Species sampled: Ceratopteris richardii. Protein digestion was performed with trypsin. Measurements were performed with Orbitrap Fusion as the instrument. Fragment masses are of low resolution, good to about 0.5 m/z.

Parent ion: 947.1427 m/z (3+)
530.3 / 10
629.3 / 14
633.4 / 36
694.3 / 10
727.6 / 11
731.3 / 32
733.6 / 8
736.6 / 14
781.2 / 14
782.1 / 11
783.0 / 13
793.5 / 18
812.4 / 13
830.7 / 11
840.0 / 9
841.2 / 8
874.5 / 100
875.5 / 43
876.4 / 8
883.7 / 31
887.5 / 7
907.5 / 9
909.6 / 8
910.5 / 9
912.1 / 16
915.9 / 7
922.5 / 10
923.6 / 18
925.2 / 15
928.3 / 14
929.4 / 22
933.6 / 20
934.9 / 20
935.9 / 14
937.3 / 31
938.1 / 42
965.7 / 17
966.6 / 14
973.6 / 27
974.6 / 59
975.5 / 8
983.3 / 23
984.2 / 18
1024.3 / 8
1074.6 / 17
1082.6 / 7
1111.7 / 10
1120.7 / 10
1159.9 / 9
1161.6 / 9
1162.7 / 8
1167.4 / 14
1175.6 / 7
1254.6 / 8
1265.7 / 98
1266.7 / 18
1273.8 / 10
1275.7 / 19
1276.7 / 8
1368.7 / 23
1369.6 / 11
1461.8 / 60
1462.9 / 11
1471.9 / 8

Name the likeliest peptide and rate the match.
  HC[+57.0215]PEAVVNM[+15.9949]ISNPVNSTVPIAAEVFK 0.99

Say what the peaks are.
874.5: y8; 974.6: b18-H2O²⁺; 875.5: y8 isotope; 883.7: b16²⁺; 973.6: y9; 983.3: b18²⁺; 1368.7: b12; 1275.7: y12; 793.5: b7 or y15²⁺; 1074.6: y10; 925.2: b17-H2O²⁺; 1167.4: b10; 736.6: y14²⁺; 783.0: b14²⁺; 727.6: y14-H2O²⁺; 1369.6: b12 isotope; 1273.8: b24²⁺; 694.3: b6; 840.0: b15²⁺; 1161.6: y11; 907.5: b8; 1159.9: b22²⁺; 1254.6: b11; 1471.9: y14; 1162.7: y11 isotope; 733.6: b13²⁺; 1276.7: y12 isotope; 1024.3: y19²⁺

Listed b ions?
b6, b8, b10, b11, b12, b13, b14, b15, b16, b18, b22 and b24.